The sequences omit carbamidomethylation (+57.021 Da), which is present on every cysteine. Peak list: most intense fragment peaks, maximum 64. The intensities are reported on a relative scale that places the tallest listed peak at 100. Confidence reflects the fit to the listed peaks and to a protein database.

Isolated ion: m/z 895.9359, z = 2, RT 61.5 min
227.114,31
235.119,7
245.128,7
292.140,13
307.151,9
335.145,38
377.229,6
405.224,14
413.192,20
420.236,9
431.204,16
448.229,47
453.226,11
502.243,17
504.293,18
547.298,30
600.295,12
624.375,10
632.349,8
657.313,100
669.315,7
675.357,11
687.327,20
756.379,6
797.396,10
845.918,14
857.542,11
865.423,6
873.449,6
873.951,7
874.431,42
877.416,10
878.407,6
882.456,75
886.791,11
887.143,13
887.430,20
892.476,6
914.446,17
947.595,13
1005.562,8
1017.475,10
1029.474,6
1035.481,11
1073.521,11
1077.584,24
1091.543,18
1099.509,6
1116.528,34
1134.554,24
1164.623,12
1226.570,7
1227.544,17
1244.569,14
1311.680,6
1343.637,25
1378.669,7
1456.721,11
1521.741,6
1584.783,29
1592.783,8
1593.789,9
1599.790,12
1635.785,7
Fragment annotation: y2 = 227.11, y3 = 413.19, y5 = 657.31, y6 = 756.38, y8 = 914.45, y9 = 1029.47, y11 = 1244.57, y12 = 1343.64, y13 = 1456.72, y14 = 1593.79, y14²⁺ = 797.40, y15²⁺ = 845.92, b3 = 335.15, b4 = 448.23, b5 = 547.30, b6 = 675.36, b8 = 877.42, b10 = 1035.48, b11 = 1134.55, b13 = 1378.67, b15 = 1635.79, y11-NH3 = 1227.54, b10-H2O = 1017.48, a3 = 307.15, a4 = 420.24, int PH = 235.12, int PF = 245.13, int PFW = 431.20, int PFWA = 502.24
Possible identities:
- [+43.0058]-GPHLVQSDGTVPFWAH, probability 99%
Mods: carbamylation on the N-terminus
Error: +2.0 ppm
Share of listed intensity explained: 51%
Bond coverage: 13 of 15
Source protein: Protein ERGIC-53 (LMAN1, P49257)
Protein's organism: Homo sapiens
Neutral mass: 1789.857 Da
Residues the ladder does not order: G9-T10, P12-F13

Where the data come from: Sample species: Homo sapiens. Sample details: strain: BT-474; material: cultured breast cancer cells; extract: full proteome, hydrophilic strong anion exchange fractionation; fraction: 16. The technique used to fragment the peptides was HCD.